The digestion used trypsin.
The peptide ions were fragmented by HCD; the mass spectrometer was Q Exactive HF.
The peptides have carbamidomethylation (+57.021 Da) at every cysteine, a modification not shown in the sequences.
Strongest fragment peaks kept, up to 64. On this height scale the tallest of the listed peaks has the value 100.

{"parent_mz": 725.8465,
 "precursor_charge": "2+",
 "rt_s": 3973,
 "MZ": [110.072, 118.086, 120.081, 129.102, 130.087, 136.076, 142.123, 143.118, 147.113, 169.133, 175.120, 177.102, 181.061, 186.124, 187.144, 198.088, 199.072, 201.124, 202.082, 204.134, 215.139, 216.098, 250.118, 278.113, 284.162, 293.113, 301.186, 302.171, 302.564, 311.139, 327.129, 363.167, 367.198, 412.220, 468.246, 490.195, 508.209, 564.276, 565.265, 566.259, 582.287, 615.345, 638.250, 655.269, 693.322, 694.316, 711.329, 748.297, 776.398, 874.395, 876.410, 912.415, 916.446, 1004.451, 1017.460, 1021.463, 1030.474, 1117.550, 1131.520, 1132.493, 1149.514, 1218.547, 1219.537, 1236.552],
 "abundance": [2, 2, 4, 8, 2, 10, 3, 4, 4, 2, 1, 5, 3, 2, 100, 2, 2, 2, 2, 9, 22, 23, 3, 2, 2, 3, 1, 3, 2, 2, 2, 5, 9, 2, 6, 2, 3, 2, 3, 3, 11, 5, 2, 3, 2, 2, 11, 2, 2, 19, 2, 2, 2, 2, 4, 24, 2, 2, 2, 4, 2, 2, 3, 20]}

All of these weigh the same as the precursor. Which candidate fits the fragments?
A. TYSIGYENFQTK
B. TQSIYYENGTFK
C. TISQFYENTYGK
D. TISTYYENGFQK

C, sequence TISQFYENTYGK. The b and y ion matches total 1 for A, 2 for B, 12 for C and 5 for D.

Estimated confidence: 99%
Annotation: 120.08 = imm F; 129.10 = y1-H2O; 130.09 = y1-NH3; 136.08 = imm Y; 147.11 = y1; 186.12 = y2-H2O; 187.14 = a2; 198.09 = internal SQ-H2O; 201.12 = internal IS; 204.13 = y2; 215.14 = b2; 216.10 = internal SQ; 284.16 = b3-H2O; 293.11 = internal YE; 302.17 = b3; 311.14 = internal FY; 363.17 = internal SQF; 367.20 = y3; 412.22 = b4-H2O; 468.25 = y4; 564.28 = y5-H2O; 565.27 = y5-NH3; 566.26 = y9-H2O^2+; 582.29 = y5; 693.32 = y6-H2O; 711.33 = y6; 874.40 = y7; 1021.46 = y8; 1131.52 = y9-H2O; 1132.49 = y9-NH3; 1149.51 = y9; 1218.55 = y10-H2O; 1219.54 = y10-NH3; 1236.55 = y10